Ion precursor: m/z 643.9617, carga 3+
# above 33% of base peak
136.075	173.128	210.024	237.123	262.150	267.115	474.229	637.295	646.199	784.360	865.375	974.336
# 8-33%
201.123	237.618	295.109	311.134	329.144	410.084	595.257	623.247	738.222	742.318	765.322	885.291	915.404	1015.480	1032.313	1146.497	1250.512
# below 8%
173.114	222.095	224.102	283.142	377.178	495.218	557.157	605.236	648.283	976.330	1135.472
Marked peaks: 136.075 (immonium Y), 173.128 (a2+), 201.123 (b2+), 237.618 (y4++), 262.150 (y2+), 267.115 (internal M(+15.99)F-CO), 295.109 (internal M(+15.99)F), 377.178 (y3+), 474.229 (y4+), 637.295 (y5+), 784.360 (y6+), 865.375 (y13++), 1146.497 (b9+)
Candidate peptides: {"LSTYKNEYM(+15.99)FYPDSR": "probable"}
Modifications: oxidation on M9
Formula: C87H124N20O28S
Monoisotopic mass: 1928.8615 Da
Explained intensity: 56%
Bonds covered: 6 of 14
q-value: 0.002

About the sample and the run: Bottom-up proteomic characterization of crude venom from the Amazonian scorpion Tityus metuendus, part of a comparison of venoms from three Amazonian scorpion species with Tityus serrulatus as reference. This dataset holds a single run of T. metuendus venom digested with the multi-enzymatic limited digestion (MELD) protocol. Fragment ions were generated by HCD.